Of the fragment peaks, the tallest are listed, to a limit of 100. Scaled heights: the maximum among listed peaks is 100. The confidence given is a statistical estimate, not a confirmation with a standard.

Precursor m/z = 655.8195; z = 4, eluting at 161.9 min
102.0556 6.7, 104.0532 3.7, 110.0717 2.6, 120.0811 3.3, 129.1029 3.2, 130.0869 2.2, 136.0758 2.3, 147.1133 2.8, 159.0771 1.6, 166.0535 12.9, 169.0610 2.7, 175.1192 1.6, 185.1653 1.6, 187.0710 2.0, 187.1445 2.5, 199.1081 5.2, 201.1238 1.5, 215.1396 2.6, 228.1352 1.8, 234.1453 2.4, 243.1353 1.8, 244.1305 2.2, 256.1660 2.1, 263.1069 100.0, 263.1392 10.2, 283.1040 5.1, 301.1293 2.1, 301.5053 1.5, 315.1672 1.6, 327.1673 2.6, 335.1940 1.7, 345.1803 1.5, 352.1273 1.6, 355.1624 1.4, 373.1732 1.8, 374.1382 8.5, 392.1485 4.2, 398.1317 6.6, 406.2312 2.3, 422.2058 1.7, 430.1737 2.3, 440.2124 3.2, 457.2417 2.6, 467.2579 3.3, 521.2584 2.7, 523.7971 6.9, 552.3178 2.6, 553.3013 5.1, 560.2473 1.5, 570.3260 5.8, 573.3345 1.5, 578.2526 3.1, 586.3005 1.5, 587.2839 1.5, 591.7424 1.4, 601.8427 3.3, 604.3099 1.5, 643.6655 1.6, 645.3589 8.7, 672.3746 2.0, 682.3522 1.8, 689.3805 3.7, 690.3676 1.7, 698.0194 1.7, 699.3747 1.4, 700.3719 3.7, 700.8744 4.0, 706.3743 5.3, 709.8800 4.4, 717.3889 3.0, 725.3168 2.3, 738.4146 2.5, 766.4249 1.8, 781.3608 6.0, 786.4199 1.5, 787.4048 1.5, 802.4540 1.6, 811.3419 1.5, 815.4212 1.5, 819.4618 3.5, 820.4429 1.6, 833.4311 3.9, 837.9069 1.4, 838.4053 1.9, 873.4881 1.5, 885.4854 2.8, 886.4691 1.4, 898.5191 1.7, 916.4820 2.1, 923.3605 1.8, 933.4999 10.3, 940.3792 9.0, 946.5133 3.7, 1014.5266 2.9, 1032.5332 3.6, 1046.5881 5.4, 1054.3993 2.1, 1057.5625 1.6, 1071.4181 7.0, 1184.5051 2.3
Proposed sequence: EGNDLYHEMIESGVINLK(cam)DATSK
Probability correct: 90%
Close rivals: -
Molecular formula: C111H178N30O41S
Calculated monoisotopic mass: 2619.2486 Da
Precursor error: +0.1 ppm
Cleavages seen: 17 of 22
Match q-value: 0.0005
Neutral mass: 2619.249 Da
Order taken from the database: E1-G2, N3-L5, H7-M9
Fragment assignments: a1 at 102.0556 | M immonium at 104.0532 | H immonium at 110.0717 | y1-H2O at 129.1029 | y1-NH3 at 130.0869 | Y immonium at 136.0758 | y1 at 147.1133 | a2 at 159.0771 | b2-H2O at 169.0610 | b2 at 187.0710 | y2 at 234.1453 | int. SGV at 244.1305 | b3-H2O at 283.1040 | y3 at 335.1940 | y6-NH3 2+ at 345.1803 | int. ESGV at 373.1732 | b4-H2O at 398.1317 | y4 at 406.2312 | int. YHE at 430.1737 | y8 2+ at 467.2579 | y5 at 521.2584 | y9 2+ at 523.7971 | y10 2+ at 573.3345 | y11 2+ at 601.8427 | y17 3+ at 643.6655 | y12 2+ at 645.3589 | y18 3+ at 698.0194 | y13-H2O 2+ at 700.8744 | y6 at 706.3743 | y13 2+ at 709.8800 | y14 2+ at 766.4249 | b7-H2O at 811.3419 | y7 at 819.4618 | y8-NH3 at 916.4820 | y8 at 933.4999 | b8-H2O at 940.3792 | y9 at 1046.5881 | b9-H2O at 1071.4181 | b10-H2O at 1184.5051

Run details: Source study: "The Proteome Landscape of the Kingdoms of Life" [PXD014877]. The sample: organism: Gallus gallus; fraction: high-pH fraction 7. Proteins were subjected to digestion with trypsin. MS/MS on Q Exactive, fragmentation by HCD.